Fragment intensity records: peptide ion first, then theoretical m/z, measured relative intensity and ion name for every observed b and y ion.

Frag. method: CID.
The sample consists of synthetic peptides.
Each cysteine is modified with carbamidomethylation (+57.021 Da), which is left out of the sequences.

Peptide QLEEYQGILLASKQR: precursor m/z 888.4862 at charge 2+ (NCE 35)
BEGIN PEAKS
[303.18,9] (y2)
[371.19,4] (b3)
[408.26,1] (y7 2+)
[431.27,9] (y3)
[493.31,1] (y9 2+)
[500.24,6] (b4)
[518.30,50] (y4)
[557.34,4] (y10 2+)
[589.34,70] (y5)
[638.87,21] (y11 2+)
[663.30,5] (b5)
[702.43,65] (y6)
[703.39,45] (y12 2+)
[737.40,2] (b13 2+)
[767.91,22] (y13 2+)
[791.36,7] (b6)
[801.43,2] (b14 2+)
[815.51,100] (y7)
[824.46,89] (y14 2+)
[848.38,8] (b7)
[928.59,19] (y8)
[961.46,12] (b8)
[985.62,88] (y9)
[1074.55,11] (b9)
[1113.67,48] (y10)
[1187.63,10] (b10)
[1258.67,8] (b11)
[1276.74,34] (y11)
[1345.70,2] (b12)
[1405.78,17] (y12)
[1473.79,2] (b13)
[1534.82,13] (y13)
[1601.85,3] (b14)
[1647.91,1] (y14)
END PEAKS

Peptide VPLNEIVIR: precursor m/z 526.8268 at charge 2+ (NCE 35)
BEGIN PEAKS
[175.12,2] (y1)
[197.13,3] (b2)
[288.20,3] (y2)
[310.21,1] (b3)
[315.20,1] (y5 2+)
[372.22,1] (y6 2+)
[387.27,5] (y3)
[424.26,2] (b4)
[428.77,1] (y7 2+)
[477.29,100] (y8 2+)
[500.36,6] (y4)
[553.30,2] (b5)
[629.40,7] (y5)
[666.38,2] (b6)
[743.44,16] (y6)
[765.45,1] (b7)
[856.53,17] (y7)
[878.53,1] (b8)
[953.58,4] (y8)
END PEAKS

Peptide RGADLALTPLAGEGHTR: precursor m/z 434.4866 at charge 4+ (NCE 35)
BEGIN PEAKS
[143.09,1] (b3 2+)
[157.42,2] (y4 3+)
[175.12,2] (y1)
[200.43,1] (y5 3+)
[200.60,1] (b4 2+)
[207.12,2] (y3 2+)
[214.13,1] (b2)
[219.44,1] (y6 3+)
[235.63,11] (y4 2+)
[243.12,2] (y7 3+)
[257.14,2] (b5 2+)
[276.17,4] (y2)
[285.17,1] (b3)
[292.66,20] (b6 2+)
[300.15,1] (y5 2+)
[313.17,28] (y9 3+)
[328.66,4] (y6 2+)
[346.85,15] (y10 3+)
[349.20,21] (b7 2+)
[364.18,4] (y7 2+)
[384.54,53] (y11 3+)
[399.73,96] (b8 2+)
[400.19,96] (b4)
[408.22,9] (y12 3+)
[413.23,5] (y3)
[420.72,13] (y8 2+)
[448.25,1] (b9 2+)
[469.25,100] (y9 2+)
[470.25,52] (y4)
[484.26,2] (y14 3+)
[487.26,2] (b15 3+)
[504.80,3] (b10 2+)
[507.94,2] (y15 3+)
[513.28,44] (b5)
[519.77,82] (y10 2+)
[520.94,16] (b16 3+)
[526.95,7] (y16 3+)
[540.31,8] (b11 2+)
[576.31,58] (y11 2+)
[584.32,39] (b6)
[599.29,1] (y5)
[611.83,7] (y12 2+)
[633.35,3] (b13 2+)
[656.31,2] (y6)
[668.37,2] (y13 2+)
[697.40,12] (b7)
[725.89,1] (y14 2+)
[727.35,2] (y7)
[730.39,1] (b15 2+)
[798.45,6] (b8)
[840.43,1] (y8)
[895.50,1] (b9)
[937.48,1] (y9)
[1008.58,1] (b10)
[1038.53,1] (y10)
END PEAKS

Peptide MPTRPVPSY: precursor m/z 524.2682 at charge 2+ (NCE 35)
BEGIN PEAKS
[182.08,4] (y1)
[229.10,2] (b2)
[243.63,1] (b4 2+)
[269.11,5] (y2)
[292.15,1] (b5 2+)
[330.15,2] (b3)
[341.69,1] (b6 2+)
[359.70,1] (y6 2+)
[366.17,69] (y3)
[390.22,7] (b7 2+)
[410.22,1] (y7 2+)
[433.73,16] (b8 2+)
[458.75,28] (y8 2+)
[465.23,1] (y4)
[486.25,8] (b4)
[562.29,4] (y5)
[583.30,2] (b5)
[682.37,100] (b6)
[718.39,3] (y6)
[779.42,1] (b7)
[819.44,9] (y7)
[866.46,8] (b8)
[916.49,19] (y8)
END PEAKS

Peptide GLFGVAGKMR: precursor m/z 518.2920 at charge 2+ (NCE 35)
BEGIN PEAKS
[171.11,3] (b2)
[175.12,4] (y1)
[281.66,3] (y5 2+)
[306.16,6] (y2)
[318.18,3] (b3)
[331.19,3] (y6 2+)
[359.71,17] (y7 2+)
[365.72,1] (b8 2+)
[375.20,11] (b4)
[431.24,1] (b9 2+)
[433.24,100] (y8 2+)
[434.25,5] (y3)
[474.27,13] (b5)
[489.78,18] (y9 2+)
[491.28,38] (y4)
[545.31,6] (b6)
[562.31,60] (y5)
[602.33,1] (b7)
[661.38,14] (y6)
[718.40,35] (y7)
[730.42,2] (b8)
[861.47,4] (b9)
[865.47,12] (y8)
[978.56,1] (y9)
END PEAKS

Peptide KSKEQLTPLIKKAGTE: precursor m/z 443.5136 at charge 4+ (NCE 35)
BEGIN PEAKS
[148.06,4] (y1)
[172.62,1] (b3 2+)
[201.11,1] (b5 3+)
[211.79,1] (y6 3+)
[216.13,1] (b2)
[238.81,1] (b6 3+)
[249.11,1] (y2)
[253.13,1] (y5 2+)
[306.13,1] (y3)
[317.18,3] (y6 2+)
[344.23,1] (b3)
[353.21,1] (y10 3+)
[357.71,1] (b6 2+)
[373.72,3] (y7 2+)
[377.17,1] (y4)
[380.23,1] (b10 3+)
[390.91,4] (y11 3+)
[408.23,1] (b7 2+)
[430.27,9] (y8 2+)
[433.59,1] (y12 3+)
[456.76,1] (b8 2+)
[465.63,1] (b12 3+)
[473.27,1] (b4)
[476.61,1] (y13 3+)
[478.79,8] (y9 2+)
[505.26,21] (y5)
[508.32,2] (b14 3+)
[513.30,5] (b9 2+)
[519.31,3] (y14 3+)
[529.32,8] (y10 2+)
[548.32,100] (y15 3+)
[569.85,1] (b10 2+)
[585.86,7] (y11 2+)
[601.33,1] (b5)
[633.36,12] (y6)
[649.89,3] (y12 2+)
[714.41,8] (y13 2+)
[714.41,8] (b6)
[733.46,1] (b13 2+)
[746.44,2] (y7)
[761.97,1] (b14 2+)
[778.46,1] (y14 2+)
[812.49,1] (b15 2+)
[815.46,1] (b7)
[859.52,1] (y8)
[912.51,1] (b8)
[956.58,1] (y9)
[1057.63,1] (y10)
[1138.68,1] (b10)
END PEAKS

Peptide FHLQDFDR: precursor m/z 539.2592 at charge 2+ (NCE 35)
BEGIN PEAKS
[175.12,5] (y1)
[263.64,1] (b4 2+)
[276.62,1] (y4 2+)
[285.13,70] (b2)
[290.15,1] (y2)
[321.16,1] (b5 2+)
[394.69,1] (b6 2+)
[397.20,1] (y6 2+)
[398.22,29] (b3)
[437.21,18] (y3)
[452.20,1] (b7 2+)
[465.73,47] (y7 2+)
[526.28,4] (b4)
[552.24,10] (y4)
[641.30,12] (b5)
[680.30,38] (y5)
[788.37,1] (b6)
[793.38,100] (y6)
[903.40,8] (b7)
[930.44,1] (y7)
END PEAKS

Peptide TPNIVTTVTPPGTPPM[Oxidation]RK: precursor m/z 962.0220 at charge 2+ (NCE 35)
BEGIN PEAKS
[303.21,1] (y2)
[313.15,2] (b3)
[426.23,10] (b4)
[450.25,1] (y3)
[525.30,13] (b5)
[547.30,2] (y4)
[549.29,1] (y10 2+)
[626.35,6] (b6)
[644.35,21] (y5)
[649.35,2] (y12 2+)
[699.87,2] (y13 2+)
[727.40,5] (b7)
[745.40,3] (y6)
[749.41,4] (y14 2+)
[802.42,2] (y7)
[805.95,4] (y15 2+)
[826.47,9] (b8)
[862.97,13] (y16 2+)
[899.48,9] (y8)
[911.50,4] (y17 2+)
[927.51,16] (b9)
[996.53,100] (y9)
[1024.57,1] (b10)
[1097.58,59] (y10)
[1121.62,1] (b11)
[1178.64,1] (b12)
[1196.65,18] (y11)
[1279.69,13] (b13)
[1297.69,20] (y12)
[1376.74,1] (b14)
[1398.74,26] (y13)
[1497.81,12] (y14)
[1610.89,1] (y15)
[1620.83,1] (b16)
[1724.94,1] (y16)
[1776.93,1] (b17)
END PEAKS

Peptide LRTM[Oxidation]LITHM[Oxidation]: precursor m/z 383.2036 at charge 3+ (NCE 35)
BEGIN PEAKS
[152.06,1] (y2 2+)
[166.05,7] (y1)
[186.12,1] (b3 2+)
[202.58,1] (y3 2+)
[259.13,18] (y4 2+)
[259.64,18] (b4 2+)
[270.19,10] (b2)
[303.11,3] (y2)
[316.18,40] (b5 2+)
[371.24,7] (b3)
[372.73,58] (b6 2+)
[389.19,1] (y6 2+)
[404.16,100] (y3)
[423.25,2] (b7 2+)
[439.71,16] (y7 2+)
[491.78,6] (b8 2+)
[517.24,35] (y4)
[518.28,28] (b4)
[630.33,8] (y5)
[631.36,38] (b5)
[744.44,1] (b6)
[845.49,1] (b7)
END PEAKS

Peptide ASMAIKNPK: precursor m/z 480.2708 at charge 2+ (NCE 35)
BEGIN PEAKS
[147.11,8] (y1)
[159.08,8] (b2)
[244.17,24] (y2)
[290.12,9] (b3)
[300.20,6] (y5 2+)
[301.67,8] (b6 2+)
[335.72,12] (y6 2+)
[358.21,50] (y3)
[361.15,28] (b4)
[401.24,78] (y7 2+)
[407.22,11] (b8 2+)
[444.75,80] (y8 2+)
[474.24,100] (b5)
[486.30,15] (y4)
[599.39,68] (y5)
[602.33,18] (b6)
[670.42,55] (y6)
[716.38,14] (b7)
[801.47,14] (y7)
[813.43,8] (b8)
[888.50,2] (y8)
END PEAKS